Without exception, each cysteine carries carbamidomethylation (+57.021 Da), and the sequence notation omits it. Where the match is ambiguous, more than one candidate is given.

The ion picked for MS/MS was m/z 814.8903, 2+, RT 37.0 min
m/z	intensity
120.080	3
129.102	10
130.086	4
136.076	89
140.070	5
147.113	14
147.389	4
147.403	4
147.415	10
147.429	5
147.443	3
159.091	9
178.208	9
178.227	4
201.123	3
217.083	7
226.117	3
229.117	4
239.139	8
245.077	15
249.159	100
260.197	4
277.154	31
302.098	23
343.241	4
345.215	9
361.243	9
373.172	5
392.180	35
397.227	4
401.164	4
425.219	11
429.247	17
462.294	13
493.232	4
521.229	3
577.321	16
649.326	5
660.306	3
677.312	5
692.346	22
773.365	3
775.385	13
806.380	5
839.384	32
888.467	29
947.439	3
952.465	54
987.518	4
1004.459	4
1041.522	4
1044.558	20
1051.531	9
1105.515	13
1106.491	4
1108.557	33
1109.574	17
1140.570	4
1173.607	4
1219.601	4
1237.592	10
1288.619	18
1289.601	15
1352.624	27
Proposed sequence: YLDEGVLM[Oxidation]DDTTLK
Confidence in the match: confident, 99%
Modifications: oxidation on M8 | Theoretical neutral mass: 1627.7651 Da | Mass error: +0.6 ppm | Explained intensity: 80% | Specificity: one end was not made by the enzyme
Ion assignments:
147.113  y1
260.197  y2
361.243  y3
462.294  y4
577.321  y5
692.346  y6
839.384  y7
952.465  y8
1051.531  y9
1108.557  y10
1237.592  y11
1352.624  y12
277.154  b2
392.180  b3
521.229  b4
677.312  b6
129.102  y1-18
130.086  y1-17
775.385  y7-64
888.467  y8-64
1044.558  y10-64
1173.607  y11-64
1219.601  y11-18
1288.619  y12-64
249.159  a2
493.232  a4
649.326  a6
806.380  precursor-17(2+)
201.123  internal LD-28
217.083  internal DT
229.117  internal LD
245.077  internal DE
302.098  internal DEG
401.164  internal DEGV
136.076  imm(Y)
1109.574  y10+i

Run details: Recorded for this sample: run type: standard; material: synthetic tryptic peptide pool. Instrument used: Orbitrap Fusion ETD. Fragmentation used: HCD. No biological sample was used; the peptides were synthesised.